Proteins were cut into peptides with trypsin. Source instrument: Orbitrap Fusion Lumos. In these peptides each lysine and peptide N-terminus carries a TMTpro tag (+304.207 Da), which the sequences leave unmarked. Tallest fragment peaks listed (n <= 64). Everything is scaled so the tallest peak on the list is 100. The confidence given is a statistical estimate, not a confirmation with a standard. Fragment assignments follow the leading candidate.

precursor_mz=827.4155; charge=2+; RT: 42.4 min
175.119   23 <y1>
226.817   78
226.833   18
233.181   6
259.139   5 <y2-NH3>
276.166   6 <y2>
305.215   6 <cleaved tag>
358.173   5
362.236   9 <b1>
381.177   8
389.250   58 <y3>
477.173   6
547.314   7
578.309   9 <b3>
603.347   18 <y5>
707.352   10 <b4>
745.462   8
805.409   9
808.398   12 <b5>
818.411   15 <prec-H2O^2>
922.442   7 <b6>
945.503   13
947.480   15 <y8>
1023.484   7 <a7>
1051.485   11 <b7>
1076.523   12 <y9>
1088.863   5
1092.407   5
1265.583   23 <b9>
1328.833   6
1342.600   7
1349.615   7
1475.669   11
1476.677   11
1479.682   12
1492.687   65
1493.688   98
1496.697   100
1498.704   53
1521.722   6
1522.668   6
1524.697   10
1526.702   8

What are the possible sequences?
GSEETNEVDLTR (99%)

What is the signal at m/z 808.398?
The ion at m/z 808.398 is b5, corresponding to the first 5 residues (GSEET), charge 1+.

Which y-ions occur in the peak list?
y1, y2, y3, y5, y8 and y9.

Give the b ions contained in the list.
b1, b3, b4, b5, b6, b7 and b9.

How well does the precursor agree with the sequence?
That is an error of -0.8 ppm, since the calculated m/z is 827.4162.